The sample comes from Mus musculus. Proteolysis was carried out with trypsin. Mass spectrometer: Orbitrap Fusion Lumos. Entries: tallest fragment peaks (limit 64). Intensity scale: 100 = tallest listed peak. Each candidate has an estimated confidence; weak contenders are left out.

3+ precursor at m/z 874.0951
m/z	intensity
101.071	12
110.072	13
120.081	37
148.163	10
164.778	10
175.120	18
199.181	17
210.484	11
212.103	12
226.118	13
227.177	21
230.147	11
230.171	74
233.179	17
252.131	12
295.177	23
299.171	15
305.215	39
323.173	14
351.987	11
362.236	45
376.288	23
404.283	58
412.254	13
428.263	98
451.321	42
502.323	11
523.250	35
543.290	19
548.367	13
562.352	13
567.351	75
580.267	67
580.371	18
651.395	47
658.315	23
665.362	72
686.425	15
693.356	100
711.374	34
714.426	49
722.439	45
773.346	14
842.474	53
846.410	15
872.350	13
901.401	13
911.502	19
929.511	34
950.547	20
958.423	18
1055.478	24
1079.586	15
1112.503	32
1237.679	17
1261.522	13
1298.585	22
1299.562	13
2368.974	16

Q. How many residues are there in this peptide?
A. The peptide has 24 residues.

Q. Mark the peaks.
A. 175.120 y1+; 428.263 y4+; 543.290 y5+; 658.315 y6+; 773.346 y7+; 901.401 y9+; 958.423 y10+; 1055.478 y11+; 1112.503 y12+; 1298.585 y14+; 404.283 b1+; 567.351 b2+; 714.426 b3+; 842.474 b4+; 929.511 b5+; 911.502 b5-H2O+; 376.288 a1+; 686.425 a3+; 212.103 internal GPG; 226.118 internal PGA; 323.173 internal PPGA; 101.071 imm Q; 120.081 imm F; 305.215 cleaved tag

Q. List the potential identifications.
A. [TMTpro]-VYFQSPPGAAGEGPGGADDDGPVR (99%)

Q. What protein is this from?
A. Protein phosphatase 1 regulatory subunit 14B (Ppp1r14b, Q62084), residues 28 to 51.

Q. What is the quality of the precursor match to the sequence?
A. The calculated m/z comes out at 874.0915, for an error of +4.1 ppm.

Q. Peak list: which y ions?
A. y1, y4, y5, y6, y7, y9, y10, y11, y12 and y14.

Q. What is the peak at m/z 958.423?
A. That peak, m/z 958.423, is y10+: the last 10 residues (GGADDDGPVR), charge 1+.